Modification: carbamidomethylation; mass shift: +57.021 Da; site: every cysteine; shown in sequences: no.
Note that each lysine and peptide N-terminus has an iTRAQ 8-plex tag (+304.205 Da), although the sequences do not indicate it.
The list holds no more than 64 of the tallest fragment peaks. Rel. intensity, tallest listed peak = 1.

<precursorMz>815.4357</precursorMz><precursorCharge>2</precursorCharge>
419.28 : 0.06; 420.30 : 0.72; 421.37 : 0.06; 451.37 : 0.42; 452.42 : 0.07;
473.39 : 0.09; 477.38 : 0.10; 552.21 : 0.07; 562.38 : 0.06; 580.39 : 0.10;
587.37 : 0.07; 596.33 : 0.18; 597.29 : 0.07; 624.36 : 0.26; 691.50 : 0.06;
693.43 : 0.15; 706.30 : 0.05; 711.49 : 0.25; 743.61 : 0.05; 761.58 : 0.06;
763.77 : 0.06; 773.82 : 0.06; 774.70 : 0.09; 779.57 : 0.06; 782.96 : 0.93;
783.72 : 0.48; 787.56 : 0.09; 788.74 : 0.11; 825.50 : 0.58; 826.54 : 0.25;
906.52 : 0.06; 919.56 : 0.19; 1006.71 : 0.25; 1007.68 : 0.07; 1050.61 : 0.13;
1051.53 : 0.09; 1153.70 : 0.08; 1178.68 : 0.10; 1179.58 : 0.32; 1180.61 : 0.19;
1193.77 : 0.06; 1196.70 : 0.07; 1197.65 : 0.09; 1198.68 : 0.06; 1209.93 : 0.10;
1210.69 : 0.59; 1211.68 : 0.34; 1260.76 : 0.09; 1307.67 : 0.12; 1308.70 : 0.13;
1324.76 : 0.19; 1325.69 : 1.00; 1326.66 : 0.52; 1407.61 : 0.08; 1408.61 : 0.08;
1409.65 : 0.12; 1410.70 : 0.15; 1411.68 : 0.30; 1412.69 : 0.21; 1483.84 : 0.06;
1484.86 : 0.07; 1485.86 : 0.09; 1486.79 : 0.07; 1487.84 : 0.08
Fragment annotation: 451.37 y1, 580.39 y2, 919.56 y5, 1006.71 y6, 1153.70 y7, 1210.69 y8, 420.30 b1, 477.38 b2, 624.36 b3, 711.49 b4, 825.50 b5, 1050.61 b7, 1179.58 b8, 562.38 y2-18, 691.50 y3-17, 787.56 y4-18, 1193.77 y8-17, 693.43 b4-18, 596.33 a3, 421.37 b1 iso1, 452.42 y1 iso1, 826.54 b5 iso1, 1007.68 y6 iso1, 1051.53 b7 iso1, 1180.61 b8 iso1, 1211.68 y8 iso1
Proposed peptide: DGFSNPQEK
ID confidence: 99%
Modifications: only the fixed ones
Formula: C57[13C]14H112N18[15N]2O23
Theoretical neutral mass: 1628.8620 Da
Mass error: -3.1 ppm
Explained intensity: 48%
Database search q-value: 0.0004
Measured neutral mass: 1628.857 Da
Order taken from the database: P6-Q7

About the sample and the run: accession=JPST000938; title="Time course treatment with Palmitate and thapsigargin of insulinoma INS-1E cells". The sample was taken from Rattus rattus. Experimental condition: material: INS-1E insulinoma cells; strain: INS-1E. The digestion used trypsin. For these measurements the instrument was LTQ Orbitrap Velos and fragmentation was done by CID. Expect fragment mass errors of up to 0.5 m/z.